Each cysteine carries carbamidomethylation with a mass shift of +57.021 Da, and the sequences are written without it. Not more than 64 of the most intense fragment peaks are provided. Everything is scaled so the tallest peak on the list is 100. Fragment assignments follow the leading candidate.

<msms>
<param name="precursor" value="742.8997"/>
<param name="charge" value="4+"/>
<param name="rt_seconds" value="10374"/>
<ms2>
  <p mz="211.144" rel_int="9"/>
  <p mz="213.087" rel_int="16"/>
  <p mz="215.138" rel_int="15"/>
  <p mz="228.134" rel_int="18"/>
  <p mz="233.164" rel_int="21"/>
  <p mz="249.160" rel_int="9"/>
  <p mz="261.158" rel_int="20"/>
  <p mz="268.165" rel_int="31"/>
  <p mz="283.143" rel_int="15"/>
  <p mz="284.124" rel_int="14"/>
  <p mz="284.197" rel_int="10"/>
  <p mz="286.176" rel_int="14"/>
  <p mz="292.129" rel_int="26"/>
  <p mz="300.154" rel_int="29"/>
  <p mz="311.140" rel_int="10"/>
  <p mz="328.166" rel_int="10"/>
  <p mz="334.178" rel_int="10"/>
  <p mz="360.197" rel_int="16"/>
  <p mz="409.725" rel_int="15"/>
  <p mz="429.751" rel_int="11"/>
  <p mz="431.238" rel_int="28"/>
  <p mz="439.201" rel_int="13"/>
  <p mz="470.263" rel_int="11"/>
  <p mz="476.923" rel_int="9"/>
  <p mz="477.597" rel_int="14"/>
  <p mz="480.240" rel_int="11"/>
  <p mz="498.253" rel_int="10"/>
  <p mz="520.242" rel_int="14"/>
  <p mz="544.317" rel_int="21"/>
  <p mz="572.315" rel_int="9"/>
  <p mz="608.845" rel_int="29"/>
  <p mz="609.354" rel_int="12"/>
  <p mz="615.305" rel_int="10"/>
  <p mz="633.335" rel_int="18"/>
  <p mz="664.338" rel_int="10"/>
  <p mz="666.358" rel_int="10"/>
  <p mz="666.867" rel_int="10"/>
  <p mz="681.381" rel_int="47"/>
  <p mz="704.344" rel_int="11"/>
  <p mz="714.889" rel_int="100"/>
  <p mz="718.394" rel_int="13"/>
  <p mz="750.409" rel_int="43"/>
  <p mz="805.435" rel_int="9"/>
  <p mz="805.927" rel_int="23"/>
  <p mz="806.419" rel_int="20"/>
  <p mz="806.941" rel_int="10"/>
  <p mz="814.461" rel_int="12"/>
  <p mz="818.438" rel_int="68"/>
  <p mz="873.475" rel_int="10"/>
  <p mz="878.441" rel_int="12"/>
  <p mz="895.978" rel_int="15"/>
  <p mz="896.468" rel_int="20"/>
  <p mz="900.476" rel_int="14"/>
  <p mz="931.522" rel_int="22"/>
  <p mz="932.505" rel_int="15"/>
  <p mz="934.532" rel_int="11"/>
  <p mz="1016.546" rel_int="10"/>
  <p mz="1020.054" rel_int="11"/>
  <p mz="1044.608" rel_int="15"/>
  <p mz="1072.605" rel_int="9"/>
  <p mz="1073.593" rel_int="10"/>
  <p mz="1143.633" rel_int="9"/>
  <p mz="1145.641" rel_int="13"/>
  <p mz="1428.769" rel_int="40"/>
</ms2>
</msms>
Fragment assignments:
y3 +ANR: 360.197
y4 +A: 431.238
y5 +I: 544.317
y6 +H: 681.381
y7 +H: 818.438
y7^2: 409.725
y8 +L: 931.522
y9 +L: 1044.608
y10 +T: 1145.641
y11^2 +A: 608.845
y12^2 +D: 666.358
y13 +P: 1428.769
y13^2: 714.889
y13^3: 476.923
y14^2 +A: 750.409
y16^2 +YQ: 895.978
b3 +ADL: 300.154
b5 +YG: 520.242
b6 +L: 633.335
y15-H2O^2: 805.435
y15-NH3^2: 805.927
b6-H2O: 615.305
b9-H2O: 900.476
internal PD: 213.087
internal TL: 215.138
internal LF-CO: 233.164
internal LF: 261.158
internal LAT-H2O: 268.165
internal FY-CO: 283.143
internal APD: 284.124
internal GLL: 284.197
internal LAT: 286.176
internal YQ: 292.129
internal FY: 311.140
internal LYG: 334.178
internal FYQ: 439.201
internal PDATL: 498.253
Hits: {"ADLYGLLATLFYQAPDATLLHHIAANR": "99%"}
Chemical formula: C137H210N36O38; Precursor error: +3.0 ppm; Share of listed intensity explained: 73%; Bonds covered: 16 of 26; Source protein: Formate dehydrogenase-specific chaperone (torD, Q1LJP0)

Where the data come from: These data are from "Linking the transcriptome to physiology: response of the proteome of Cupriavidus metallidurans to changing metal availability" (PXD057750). The analysed material came from Cupriavidus metallidurans CH34. Sample details: medium: Tris-buffered mineral salt medium with sodium gluconate. The sample was digested using trypsin. MS2 spectra: HCD, acquired on Orbitrap Exploris 480.